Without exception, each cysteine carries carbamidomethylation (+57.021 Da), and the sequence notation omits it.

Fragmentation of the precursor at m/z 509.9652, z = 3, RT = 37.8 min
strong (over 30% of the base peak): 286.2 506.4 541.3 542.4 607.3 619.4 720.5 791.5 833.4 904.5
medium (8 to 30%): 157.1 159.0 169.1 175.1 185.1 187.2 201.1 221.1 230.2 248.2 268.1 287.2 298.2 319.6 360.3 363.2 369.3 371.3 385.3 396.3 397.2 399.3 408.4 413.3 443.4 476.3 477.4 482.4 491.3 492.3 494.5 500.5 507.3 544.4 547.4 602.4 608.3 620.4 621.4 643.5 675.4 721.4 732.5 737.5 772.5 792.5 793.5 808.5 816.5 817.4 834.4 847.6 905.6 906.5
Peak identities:
230.2,a2 or y2-H2O
248.2,y2
363.2,y3
369.3,b7 2+
371.3,b3
476.3,y4
494.5,y9 2+
541.3,b5
542.4,b5 13C
607.3,y5
608.3,y5 13C
720.5,y6
721.4,y6 13C
737.5,b7
791.5,y7
792.5,y7 13C
808.5,b8
Suggested sequence: KELGIPVAIMLDTK
Est. probability: 99%
Elemental formula: C69H122N16O20S; Theoretical neutral mass: 1526.8742 Da; Precursor error: -0.3 ppm; Intensity explained: 36%; Backbone bonds with an ion: 8 of 13; Precursor neutral mass: 1526.874 Da

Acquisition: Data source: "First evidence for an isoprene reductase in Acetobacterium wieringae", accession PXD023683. Conditions of this sample: organism: enrichment culture (Acetobacterium wieringae and Comamonas sp.); material: cells; medium: H2/bicarbonate minimal medium; treatment: isoprene; time: 10 days. Peptides were generated by digestion with trypsin. Acquisition details: instrument Orbitrap Fusion Lumos, fragmentation HCD. MS2 resolution: low (0.5 m/z tolerance).